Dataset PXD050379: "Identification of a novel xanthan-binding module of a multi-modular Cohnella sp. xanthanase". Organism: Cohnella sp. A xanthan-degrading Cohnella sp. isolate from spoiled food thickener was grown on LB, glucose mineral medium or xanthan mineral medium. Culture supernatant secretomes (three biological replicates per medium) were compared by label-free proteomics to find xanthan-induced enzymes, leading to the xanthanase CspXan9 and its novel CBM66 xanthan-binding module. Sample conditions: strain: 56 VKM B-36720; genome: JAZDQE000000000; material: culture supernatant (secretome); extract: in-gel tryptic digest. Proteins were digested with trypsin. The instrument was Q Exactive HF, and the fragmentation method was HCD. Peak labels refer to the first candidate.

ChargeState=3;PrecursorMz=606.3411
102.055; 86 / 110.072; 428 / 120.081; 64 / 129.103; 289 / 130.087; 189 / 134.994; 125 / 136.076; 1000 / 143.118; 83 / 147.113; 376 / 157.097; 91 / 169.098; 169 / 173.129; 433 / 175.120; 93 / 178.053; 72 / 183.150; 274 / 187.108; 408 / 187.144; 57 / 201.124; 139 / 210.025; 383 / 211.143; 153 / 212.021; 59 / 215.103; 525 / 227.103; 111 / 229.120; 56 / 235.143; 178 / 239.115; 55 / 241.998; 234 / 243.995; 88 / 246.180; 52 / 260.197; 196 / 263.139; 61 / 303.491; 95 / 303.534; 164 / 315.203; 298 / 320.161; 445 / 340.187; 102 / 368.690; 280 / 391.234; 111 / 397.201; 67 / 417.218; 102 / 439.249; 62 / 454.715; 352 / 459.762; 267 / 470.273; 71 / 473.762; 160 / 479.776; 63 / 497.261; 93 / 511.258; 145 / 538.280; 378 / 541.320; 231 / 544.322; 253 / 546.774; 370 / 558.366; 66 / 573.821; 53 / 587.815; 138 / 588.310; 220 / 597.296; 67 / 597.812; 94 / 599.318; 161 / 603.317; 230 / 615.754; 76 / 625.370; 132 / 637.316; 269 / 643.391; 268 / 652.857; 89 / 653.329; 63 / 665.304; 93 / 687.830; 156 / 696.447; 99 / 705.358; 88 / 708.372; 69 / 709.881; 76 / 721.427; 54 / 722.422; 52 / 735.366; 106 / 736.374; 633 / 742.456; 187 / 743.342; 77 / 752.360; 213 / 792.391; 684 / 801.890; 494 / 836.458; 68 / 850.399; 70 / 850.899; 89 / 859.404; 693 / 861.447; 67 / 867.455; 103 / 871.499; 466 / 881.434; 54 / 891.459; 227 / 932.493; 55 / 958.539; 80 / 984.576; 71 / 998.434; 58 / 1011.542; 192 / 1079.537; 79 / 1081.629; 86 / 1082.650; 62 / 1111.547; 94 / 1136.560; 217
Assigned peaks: 175.120: y1 +R | 544.322: y5 | 643.391: y6 +V | 742.456: y7 +V | 871.499: y8 +E | 984.576: y9 +I | 1081.629: y10 +P | 541.320: y10++ | 709.881: y13++ +AEH | 470.273: b4 | 599.318: b5 +E | 736.374: b6 +H | 368.690: b6++ | 417.218: b7++ +P | 473.762: b8++ +I | 538.280: b9++ +E | 587.815: b10++ +V | 340.187: int. PIE | 102.055: immonium E | 110.072: immonium H
Sequence: RIEAEHPIEVVGAQLR, probability 99%
Modified residues: none
Molecular formula: C79H133N25O24
Calculated mass: 1815.9955 Da
Error: +3.3 ppm
Matched intensity: 23%
Bond coverage: 10 of 15
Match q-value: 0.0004
From protein: Ketol-acid reductoisomerase (NADP(+)) (ilvC, A0ABT6TK08)
Position in protein: 307-322
Order taken from the database: R1-E3, G12-L15
Probably co-isolated: VDVETHGGGEDYNALLK [z=3] - 147.113: y1 | 215.103: b2 | 260.197: y2 | 721.427: y6 | 836.458: y7 | 1079.537: y10 | 1136.560: y11